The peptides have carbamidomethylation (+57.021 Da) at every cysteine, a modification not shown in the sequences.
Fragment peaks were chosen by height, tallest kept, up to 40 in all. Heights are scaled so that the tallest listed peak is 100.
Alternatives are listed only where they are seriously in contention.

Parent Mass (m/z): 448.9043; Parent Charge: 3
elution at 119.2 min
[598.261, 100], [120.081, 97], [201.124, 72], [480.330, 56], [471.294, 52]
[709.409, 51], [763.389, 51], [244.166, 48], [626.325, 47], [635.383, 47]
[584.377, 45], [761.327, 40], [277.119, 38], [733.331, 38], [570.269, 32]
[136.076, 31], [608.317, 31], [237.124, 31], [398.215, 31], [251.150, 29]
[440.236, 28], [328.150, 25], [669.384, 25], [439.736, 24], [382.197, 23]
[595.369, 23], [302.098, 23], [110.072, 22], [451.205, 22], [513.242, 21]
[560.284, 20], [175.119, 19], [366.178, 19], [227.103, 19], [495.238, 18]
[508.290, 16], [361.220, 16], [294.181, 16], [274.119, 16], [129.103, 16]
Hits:
1) HLW(+31.99)EYLLNPK: probable
Modifications: dioxidation on W3
Calculated monoisotopic mass: 1343.6874 Da
Error: +2.7 ppm
Matched intensity: 34%
Bond coverage: 5 of 9
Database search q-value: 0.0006
From protein: Cytochrome c, putative (BN1205_070120, B9PQQ9)
Species: Toxoplasma gondii
Precursor neutral mass: 1343.691 Da
Peak annotations:
ion	m/z
y2 +PK	244.166
y4 +LN	471.294
y5 +L	584.377
b2 +HL	251.150
b4 +W(+31.99)E	598.261
b5 +Y	761.327
y1-H2O	129.103
b3-H2O	451.205
a4	570.269
a5	733.331
Imm-H	110.072
Imm-Y	136.076

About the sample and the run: Organisms in this study: Homo sapiens and Toxoplasma gondii RH. Sample conditions: strain: RH AP2XII-1 mAID / AP2XI-2 mAID; material: infected human foreskin fibroblast cells; genotype: AP2XII-1 and AP2XI-2 conditional double knockdown (auxin-inducible degron); treatment: indole-3-acetic acid (AP2 depletion); time: 48 h; medium: DMEM with 10% fetal bovine serum. The proteins had been digested by trypsin. Spectra were acquired on Q Exactive HF.